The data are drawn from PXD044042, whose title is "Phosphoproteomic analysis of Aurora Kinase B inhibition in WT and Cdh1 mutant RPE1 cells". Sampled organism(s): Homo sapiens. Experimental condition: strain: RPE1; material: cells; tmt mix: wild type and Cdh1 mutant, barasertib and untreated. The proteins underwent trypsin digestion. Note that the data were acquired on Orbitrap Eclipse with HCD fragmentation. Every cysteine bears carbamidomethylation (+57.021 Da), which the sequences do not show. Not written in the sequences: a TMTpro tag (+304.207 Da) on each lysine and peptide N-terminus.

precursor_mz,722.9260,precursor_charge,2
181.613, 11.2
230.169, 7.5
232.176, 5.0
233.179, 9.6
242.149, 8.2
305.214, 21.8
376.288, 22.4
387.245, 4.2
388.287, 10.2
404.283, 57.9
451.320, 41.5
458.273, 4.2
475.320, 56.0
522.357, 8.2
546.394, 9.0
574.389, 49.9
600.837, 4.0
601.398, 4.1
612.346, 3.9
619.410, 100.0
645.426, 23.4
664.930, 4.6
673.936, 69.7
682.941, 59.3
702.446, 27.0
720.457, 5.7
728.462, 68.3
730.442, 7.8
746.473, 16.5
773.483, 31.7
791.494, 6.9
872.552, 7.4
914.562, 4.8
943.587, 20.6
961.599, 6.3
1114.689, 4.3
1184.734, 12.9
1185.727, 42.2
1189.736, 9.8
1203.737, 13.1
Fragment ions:
mz,ion
451.320,y(1)
522.357,y(2)
619.410,y(3)
404.283,b(1)
475.320,b(2)
574.389,b(3)
645.426,b(4)
601.398,y(3)-H2O
702.446,y(4)-H3PO4
773.483,y(5)-H3PO4
387.245,y(5)-H3PO4^2+
872.552,y(6)-H3PO4
943.587,y(7)-H3PO4
728.462,b(5)-H3PO4
376.288,a(1)
546.394,a(3)
673.936,precursor-H3PO4^2+
242.149,AVA internal
305.214,tag ion
Peptide: VAVAT[Phospho]PAK (prob. 99%)
Monoisotopic mass: 1443.8348 Da
Mass error: +1.9 ppm
Bond coverage: 7 of 7
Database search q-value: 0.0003
Organism: Homo sapiens